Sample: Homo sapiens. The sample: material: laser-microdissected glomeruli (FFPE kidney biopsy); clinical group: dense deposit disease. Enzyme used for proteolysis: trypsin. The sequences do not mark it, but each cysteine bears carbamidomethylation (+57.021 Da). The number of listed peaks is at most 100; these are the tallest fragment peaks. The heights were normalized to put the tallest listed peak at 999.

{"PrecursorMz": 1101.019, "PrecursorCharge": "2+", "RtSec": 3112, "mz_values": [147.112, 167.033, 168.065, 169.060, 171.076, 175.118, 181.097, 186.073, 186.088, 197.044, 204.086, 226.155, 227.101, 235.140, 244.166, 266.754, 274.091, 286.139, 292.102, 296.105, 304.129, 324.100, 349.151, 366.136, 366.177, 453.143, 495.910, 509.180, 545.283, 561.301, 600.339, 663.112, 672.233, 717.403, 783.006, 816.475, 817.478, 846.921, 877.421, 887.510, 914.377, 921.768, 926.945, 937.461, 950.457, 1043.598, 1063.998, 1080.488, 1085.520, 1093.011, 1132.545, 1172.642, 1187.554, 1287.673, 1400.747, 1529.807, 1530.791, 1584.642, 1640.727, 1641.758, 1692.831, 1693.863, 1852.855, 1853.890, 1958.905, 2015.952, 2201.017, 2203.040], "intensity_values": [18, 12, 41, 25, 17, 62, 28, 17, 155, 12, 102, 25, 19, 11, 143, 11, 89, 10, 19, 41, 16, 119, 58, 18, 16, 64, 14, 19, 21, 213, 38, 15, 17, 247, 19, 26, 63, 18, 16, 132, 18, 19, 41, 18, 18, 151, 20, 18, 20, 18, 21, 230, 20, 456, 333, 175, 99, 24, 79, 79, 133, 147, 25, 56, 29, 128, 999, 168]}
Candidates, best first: {"GQYCYELDEK(+27.99)AVRPGYPK": "90%"}
Monoisotopic mass: 2200.0259 Da
Bond coverage: 14 of 17
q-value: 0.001
Measured neutral mass: 2200.023 Da
Explained peaks:
y1: 147.112
y2: 244.166
y5: 561.301
y6: 717.403
y7: 816.475
y8: 887.510
y9: 1043.598
y10: 1172.642
y11: 1287.673
y12: 1400.747
y13: 1529.807
y14: 1692.831
y14++: 846.921
y15: 1852.855
y15++: 926.945
y16: 2015.952
b2: 186.088
b3: 349.151
b4: 509.180
b5: 672.233
b7: 914.377
b13: 1640.727
y2-H2O: 226.155
y17-NH3++: 1063.998
b2-NH3: 169.060
precursor: 2201.017
internal-EK(+27.99): 286.139
internal-YC-CO: 296.105
internal-YC: 324.100
internal-CYE: 453.143